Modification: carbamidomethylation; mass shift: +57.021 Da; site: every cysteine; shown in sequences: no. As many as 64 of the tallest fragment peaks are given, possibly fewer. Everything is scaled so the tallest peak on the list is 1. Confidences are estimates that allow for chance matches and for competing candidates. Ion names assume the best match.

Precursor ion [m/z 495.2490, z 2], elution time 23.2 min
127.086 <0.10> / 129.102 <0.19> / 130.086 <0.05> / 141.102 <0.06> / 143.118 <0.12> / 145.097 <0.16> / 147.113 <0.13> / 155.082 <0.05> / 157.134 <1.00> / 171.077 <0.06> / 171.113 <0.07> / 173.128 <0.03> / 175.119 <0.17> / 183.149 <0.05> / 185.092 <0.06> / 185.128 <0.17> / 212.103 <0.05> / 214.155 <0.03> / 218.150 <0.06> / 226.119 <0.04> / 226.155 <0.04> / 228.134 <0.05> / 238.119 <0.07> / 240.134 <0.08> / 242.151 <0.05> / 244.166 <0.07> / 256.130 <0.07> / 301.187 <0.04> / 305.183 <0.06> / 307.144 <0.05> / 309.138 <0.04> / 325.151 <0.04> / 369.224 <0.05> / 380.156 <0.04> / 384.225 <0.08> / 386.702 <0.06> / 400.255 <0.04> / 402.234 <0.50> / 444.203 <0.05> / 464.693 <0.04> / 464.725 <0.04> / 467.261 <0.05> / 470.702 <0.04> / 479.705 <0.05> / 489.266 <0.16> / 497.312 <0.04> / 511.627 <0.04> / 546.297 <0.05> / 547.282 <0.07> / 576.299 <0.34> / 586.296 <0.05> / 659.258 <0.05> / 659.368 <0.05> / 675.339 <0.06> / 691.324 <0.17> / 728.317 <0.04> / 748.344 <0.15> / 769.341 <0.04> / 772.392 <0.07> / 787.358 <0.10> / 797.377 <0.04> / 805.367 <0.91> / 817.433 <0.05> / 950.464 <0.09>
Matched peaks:
- 147.113: y1 +K
- 218.150: y2 +A
- 305.183: y3 +S
- 402.234: y4 +P
- 489.266: y5 +S
- 576.299: y6 +S
- 691.324: y7 +N[Deamidated]
- 748.344: y8 +G
- 805.367: y9 +G
- 185.128: b2 +AL
- 242.151: b3 +G
- 129.102: y1-H2O
- 130.086: y1-NH3
- 384.225: y4-H2O
- 787.358: y9-H2O
- 157.134: a2
- 214.155: a3
- 143.118: int LG-CO
- 171.113: int LG
- 185.092: int SP
- 228.134: int LGG
- 238.119: int PSA-H2O
- 256.130: int PSA
Candidate: ALGGN[Deamidated]SSPSAK
Posterior probability: 99%
Mods: deamidation on N5
Elemental formula: C40H68N12O17
Monoisotopic mass: 988.4825 Da
Precursor error: +0.9 ppm
Protein match: Large ribosomal subunit protein P2 (RPLP2, P05387)
Neutral mass: 988.483 Da
Residues the ladder does not order: A1-L2

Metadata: Sample origin: Homo sapiens. Conditions of this sample: clinical group: histologically normal; time: fetal; material: placenta; extract: basic reversed-phase peptide fractionation; method: basic reversed-phase fractionation, LTQ Orbitrap Elite; fraction: 04. MS2 fragmentation method: HCD.